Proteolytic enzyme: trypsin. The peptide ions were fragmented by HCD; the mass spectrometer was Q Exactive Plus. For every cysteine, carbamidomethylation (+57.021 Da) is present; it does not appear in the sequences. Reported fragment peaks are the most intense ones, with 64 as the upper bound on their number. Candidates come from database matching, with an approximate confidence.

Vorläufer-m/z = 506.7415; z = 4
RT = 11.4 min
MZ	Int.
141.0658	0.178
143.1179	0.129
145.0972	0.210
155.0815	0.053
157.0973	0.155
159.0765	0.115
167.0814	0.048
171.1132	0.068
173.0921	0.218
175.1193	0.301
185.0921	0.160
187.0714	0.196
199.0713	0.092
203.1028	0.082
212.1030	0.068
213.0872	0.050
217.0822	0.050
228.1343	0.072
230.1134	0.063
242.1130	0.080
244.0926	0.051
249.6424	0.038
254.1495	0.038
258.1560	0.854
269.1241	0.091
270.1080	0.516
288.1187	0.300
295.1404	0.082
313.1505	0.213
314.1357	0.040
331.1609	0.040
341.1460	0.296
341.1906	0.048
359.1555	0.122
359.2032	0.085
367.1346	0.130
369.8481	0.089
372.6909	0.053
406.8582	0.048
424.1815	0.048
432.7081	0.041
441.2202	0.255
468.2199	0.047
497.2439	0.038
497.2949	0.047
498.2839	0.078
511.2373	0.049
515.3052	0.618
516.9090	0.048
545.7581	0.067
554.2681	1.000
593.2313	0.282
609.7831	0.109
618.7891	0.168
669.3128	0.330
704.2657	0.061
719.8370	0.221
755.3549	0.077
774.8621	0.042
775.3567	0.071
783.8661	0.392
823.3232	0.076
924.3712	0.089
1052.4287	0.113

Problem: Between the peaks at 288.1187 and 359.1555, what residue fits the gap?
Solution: They sit 71.0368 apart, and that matches alanine (A) (residue mass 71.0371).

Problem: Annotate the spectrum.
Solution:
175.1193  y1 +R
515.3052  y4 +PSR
258.1560  y4++
372.6909  y7++ +GGD
441.2202  y8++ +H
554.2681  y10++ +PE
369.8481  y10+++
618.7891  y11++ +E
719.8370  y13++ +TT
755.3549  y14++ +A
783.8661  y15++ +G
187.0714  b2 +AD
288.1187  b3 +T
359.1555  b4 +A
497.2949  y4-H2O
249.6424  y4-NH3++
432.7081  y8-NH3++
545.7581  y10-NH3++
609.7831  y11-H2O++
774.8621  y15-H2O++
775.3567  y15-NH3++
270.1080  b3-H2O
341.1460  b4-H2O
159.0765  a2
331.1609  a4
143.1179  int(AV-CO)
145.0972  int(TA-CO)
155.0815  int(TA-H2O)
157.0973  int(VG)
167.0814  int(PS-H2O)
171.1132  int(AV)
173.0921  int(TA)
185.0921  int(PS)
199.0713  int(DT-H2O)
203.1028  int(TT)
212.1030  int(GAT-H2O)
213.0872  int(DP)
217.0822  int(DT)
228.1343  int(AVG)
230.1134  int(GAT)
341.1906  int(PSR)
367.1346  int(HGGD)
593.2313  int(PEHGGD)

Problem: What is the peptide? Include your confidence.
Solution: ADTAVGATTEPEHGGDPSRR
Match probability: 99%
Other contenders: none

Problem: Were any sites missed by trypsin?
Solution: The number of missed sites is 1: after R19.